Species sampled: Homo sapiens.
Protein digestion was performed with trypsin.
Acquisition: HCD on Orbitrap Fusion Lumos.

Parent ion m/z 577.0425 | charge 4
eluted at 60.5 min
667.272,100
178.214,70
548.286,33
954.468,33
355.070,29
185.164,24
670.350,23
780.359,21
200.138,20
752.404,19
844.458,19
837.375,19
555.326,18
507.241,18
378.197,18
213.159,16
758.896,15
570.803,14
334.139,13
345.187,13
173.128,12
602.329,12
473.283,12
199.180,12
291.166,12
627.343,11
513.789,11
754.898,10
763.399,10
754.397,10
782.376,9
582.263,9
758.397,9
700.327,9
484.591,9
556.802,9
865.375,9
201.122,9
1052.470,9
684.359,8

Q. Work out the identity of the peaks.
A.
291.166: y3
378.197: y4
507.241: y5
667.272: y6
334.139: y6²⁺
780.359: y7
837.375: y8
1052.470: y10
345.187: b3
555.326: b5
670.350: b6
570.803: b9²⁺
627.343: b10²⁺
684.359: b11²⁺
763.399: b13²⁺
754.397: b13-H2O²⁺
754.898: b13-NH3²⁺

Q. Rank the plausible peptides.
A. SRTPLDK[GG]DLINTGIC[Carbamidomethyl]ESSGK (0.99)